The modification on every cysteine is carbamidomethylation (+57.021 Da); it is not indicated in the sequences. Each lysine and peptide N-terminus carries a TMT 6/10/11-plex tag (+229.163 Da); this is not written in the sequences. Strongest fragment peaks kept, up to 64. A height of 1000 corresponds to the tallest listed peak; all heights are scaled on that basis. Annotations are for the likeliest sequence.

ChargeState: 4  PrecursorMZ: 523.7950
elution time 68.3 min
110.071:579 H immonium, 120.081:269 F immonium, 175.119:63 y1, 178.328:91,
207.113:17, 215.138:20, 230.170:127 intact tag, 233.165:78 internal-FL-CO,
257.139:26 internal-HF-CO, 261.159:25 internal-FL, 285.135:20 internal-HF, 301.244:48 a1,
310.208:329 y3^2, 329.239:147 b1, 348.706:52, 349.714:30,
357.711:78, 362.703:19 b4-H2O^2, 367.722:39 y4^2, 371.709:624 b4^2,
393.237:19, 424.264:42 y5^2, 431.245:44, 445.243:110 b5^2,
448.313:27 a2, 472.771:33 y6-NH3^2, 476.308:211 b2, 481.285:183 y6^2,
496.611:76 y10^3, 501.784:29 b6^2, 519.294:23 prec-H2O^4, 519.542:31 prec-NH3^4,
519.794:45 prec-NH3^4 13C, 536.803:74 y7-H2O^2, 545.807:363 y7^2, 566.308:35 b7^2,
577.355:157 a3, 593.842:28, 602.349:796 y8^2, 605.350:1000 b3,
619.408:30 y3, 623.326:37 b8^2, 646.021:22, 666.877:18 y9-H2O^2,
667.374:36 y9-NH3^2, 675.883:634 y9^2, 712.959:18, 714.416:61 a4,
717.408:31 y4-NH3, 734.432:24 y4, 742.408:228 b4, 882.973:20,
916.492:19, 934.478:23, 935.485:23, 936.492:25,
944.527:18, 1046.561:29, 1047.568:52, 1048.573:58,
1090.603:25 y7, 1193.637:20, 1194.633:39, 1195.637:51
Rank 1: VFEHFLENLDKSR
Estimated confidence: 99%
Mods: only the fixed ones | Calculated mass: 2091.1519 Da | Matched intensity: 89% | Bond coverage: 11 of 12 | From protein: DNA primase small subunit (PRIM1, P49642) | Neutral mass: 2091.151 Da

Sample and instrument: The sample derives from Homo sapiens. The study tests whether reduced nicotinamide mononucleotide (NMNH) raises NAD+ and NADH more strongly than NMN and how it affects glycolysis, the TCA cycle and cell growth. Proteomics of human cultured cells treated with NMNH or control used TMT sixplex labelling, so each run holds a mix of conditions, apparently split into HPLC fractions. The sample: material: cultured cells. For digestion, trypsin was used. For these measurements the instrument was Orbitrap Fusion Lumos and fragmentation was done by HCD.